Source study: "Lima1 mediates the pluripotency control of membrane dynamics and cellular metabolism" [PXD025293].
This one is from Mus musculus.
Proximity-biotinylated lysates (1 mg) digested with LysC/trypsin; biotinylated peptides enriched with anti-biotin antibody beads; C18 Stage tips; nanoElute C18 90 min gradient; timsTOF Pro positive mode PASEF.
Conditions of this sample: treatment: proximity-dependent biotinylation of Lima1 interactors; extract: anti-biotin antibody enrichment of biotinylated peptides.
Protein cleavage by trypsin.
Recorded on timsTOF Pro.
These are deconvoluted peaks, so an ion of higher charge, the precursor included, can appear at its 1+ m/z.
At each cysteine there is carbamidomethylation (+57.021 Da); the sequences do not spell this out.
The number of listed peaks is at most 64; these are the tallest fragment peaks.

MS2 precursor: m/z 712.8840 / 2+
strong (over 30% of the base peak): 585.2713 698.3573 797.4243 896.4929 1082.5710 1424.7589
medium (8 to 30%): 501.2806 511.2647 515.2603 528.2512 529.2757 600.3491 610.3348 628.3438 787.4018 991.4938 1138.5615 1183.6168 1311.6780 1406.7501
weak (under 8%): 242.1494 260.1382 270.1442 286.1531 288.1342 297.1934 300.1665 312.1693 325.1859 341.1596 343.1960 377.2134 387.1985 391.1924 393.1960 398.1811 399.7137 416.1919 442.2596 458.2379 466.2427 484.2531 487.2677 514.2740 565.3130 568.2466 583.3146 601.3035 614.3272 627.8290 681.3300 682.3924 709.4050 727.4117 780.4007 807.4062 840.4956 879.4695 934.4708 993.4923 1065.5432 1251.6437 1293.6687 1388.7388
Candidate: LGATWVVLGHSER
Certainty: 99%
Molecular formula: C64H101N19O18; Calculated monoisotopic mass: 1423.7572 Da; Mass error: -2.6 ppm; Matched intensity: 82%; Bond coverage: 10 of 12; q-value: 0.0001; Organism: Mus musculus; Neutral mass: 1423.753 Da; Peptide ends: one end was not made by the enzyme; Order taken from the database: S11-R13
Annotation:
242.15 → b3
260.14 → int(TW-28)
286.15 → y2-18
288.13 → int(TW)
325.19 → b4-18
343.20 → b4
387.20 → int(TWV)
391.19 → y3
416.19 → int(GATW)
458.24 → int(ATWV)
501.28 → a5
511.26 → b5-18
528.25 → y4
529.28 → b5
568.25 → y5-17
585.27 → y5
600.35 → a6
610.33 → b6-18
627.83 → y11^2+
628.34 → b6
681.33 → y6-17
698.36 → y6
709.41 → b7-18
727.41 → b7
780.40 → y7-17
797.42 → y7
840.50 → b8
879.47 → y8-17
896.49 → y8
1065.54 → y9-17
1082.57 → y9
1183.62 → y10
1293.67 → y12-18
1311.68 → y12
1424.76 → p